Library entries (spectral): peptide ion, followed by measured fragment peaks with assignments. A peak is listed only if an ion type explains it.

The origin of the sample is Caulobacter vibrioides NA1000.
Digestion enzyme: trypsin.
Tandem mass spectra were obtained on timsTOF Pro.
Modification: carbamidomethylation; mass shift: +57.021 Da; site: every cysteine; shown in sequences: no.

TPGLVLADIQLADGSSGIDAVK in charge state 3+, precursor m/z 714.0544
  pic 300.154 intensité 13 <internal LAD>
  pic 408.210 intensité 7 <y9-H2O++>
  pic 432.248 intensité 8 <y4+>
  pic 450.269 intensité 12 <b5-H2O+>
  pic 557.789 intensité 7 <y12-H2O++>
  pic 581.366 intensité 29 <b6+>
  pic 602.356 intensité 44 <y6+>
  pic 652.411 intensité 11 <b7+>
  pic 689.391 intensité 12 <y7+>
  pic 767.426 intensité 100 <b8+>
  pic 776.418 intensité 43 <y8+>
  pic 815.419 intensité 8 <y9-H2O+>
  pic 833.434 intensité 61 <y9+>
  pic 880.507 intensité 30 <b9+>
  pic 948.470 intensité 84 <y10+>
  pic 1008.572 intensité 67 <b10+>
  pic 1019.503 intensité 57 <y11+>
  pic 1114.578 intensité 7 <y12-H2O+>
  pic 1132.587 intensité 9 <y12+>
Est. probability: 99%

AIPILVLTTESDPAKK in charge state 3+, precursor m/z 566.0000
  pic 211.142 intensité 7 <internal IP>
  pic 275.205 intensité 5 <y2+>
  pic 297.193 intensité 14 <internal PAK>
  pic 324.228 intensité 64 <internal IPI>
  pic 326.243 intensité 10 <internal ILV>
  pic 346.246 intensité 8 <y3+>
  pic 423.297 intensité 69 <internal PILV>
  pic 437.311 intensité 7 <internal IPIL>
  pic 438.226 intensité 4 <y8++>
  pic 443.298 intensité 100 <y4+>
  pic 558.325 intensité 16 <y5+>
  pic 594.826 intensité 8 <y11++>
  pic 637.426 intensité 11 <internal PILVLT>
  pic 645.356 intensité 52 <y6+>
  pic 774.402 intensité 24 <y7+>
  pic 875.447 intensité 32 <y8+>
  pic 976.496 intensité 20 <y9+>
  pic 1089.582 intensité 48 <y10+>
  pic 1188.658 intensité 14 <y11+>
  pic 1301.734 intensité 43 <y12+>
  pic 1511.870 intensité 84 <y14+>
Est. probability: 99%

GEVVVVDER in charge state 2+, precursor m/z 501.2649
  pic 229.118 intensité 3 <internal EV>
  pic 258.143 intensité 1 <a3+>
  pic 286.140 intensité 19 <b3+>
  pic 287.134 intensité 4 <y2-NH3+>
  pic 304.160 intensité 33 <y2+>
  pic 344.146 intensité 2 <internal VDE>
  pic 357.211 intensité 5 <a4+>
  pic 385.212 intensité 5 <b4+>
  pic 402.162 intensité 4 <y3-NH3+>
  pic 419.188 intensité 11 <y3+>
  pic 518.258 intensité 25 <y4+>
  pic 617.325 intensité 100 <y5+>
  pic 698.387 intensité 2 <y6-H2O+>
  pic 716.394 intensité 79 <y6+>
  pic 815.465 intensité 21 <y7+>
Est. probability: 99%

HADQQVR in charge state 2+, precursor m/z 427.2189
  pic 209.102 intensité 2 <b2+>
  pic 244.091 intensité 3 <internal DQ>
  pic 257.160 intensité 2 <y2-NH3+>
  pic 306.119 intensité 4 <b3-H2O+>
  pic 315.130 intensité 3 <internal ADQ>
  pic 324.129 intensité 3 <b3+>
  pic 372.152 intensité 6 <internal DQQ>
  pic 385.222 intensité 2 <y3-NH3+>
  pic 402.244 intensité 3 <y3+>
  pic 443.189 intensité 5 <internal ADQQ>
  pic 452.188 intensité 5 <b4+>
  pic 512.296 intensité 3 <y4-H2O+>
  pic 513.278 intensité 10 <y4-NH3+>
  pic 530.304 intensité 46 <y4+>
  pic 562.237 intensité 2 <b5-H2O+>
  pic 563.219 intensité 2 <b5-NH3+>
  pic 580.248 intensité 6 <b5+>
  pic 628.305 intensité 4 <y5-NH3+>
  pic 645.331 intensité 53 <y5+>
  pic 679.317 intensité 2 <b6+>
  pic 716.369 intensité 100 <y6+>
  pic 853.430 intensité 29 <parent+>
Est. probability: 99%

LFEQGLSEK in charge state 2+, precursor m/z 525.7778
  pic 233.165 intensité 18 <a2+>
  pic 261.159 intensité 21 <b2+>
  pic 299.169 intensité 12 <internal QGL>
  pic 363.187 intensité 27 <y3+>
  pic 395.698 intensité 7 <y7++>
  pic 458.264 intensité 10 <y4-H2O+>
  pic 460.232 intensité 8 <y8-H2O++>
  pic 476.266 intensité 9 <y4+>
  pic 533.290 intensité 94 <y5+>
  pic 643.333 intensité 64 <y6-H2O+>
  pic 661.350 intensité 100 <y6+>
  pic 772.384 intensité 54 <y7-H2O+>
  pic 790.389 intensité 99 <y7+>
  pic 937.463 intensité 99 <y8+>
Est. probability: 99%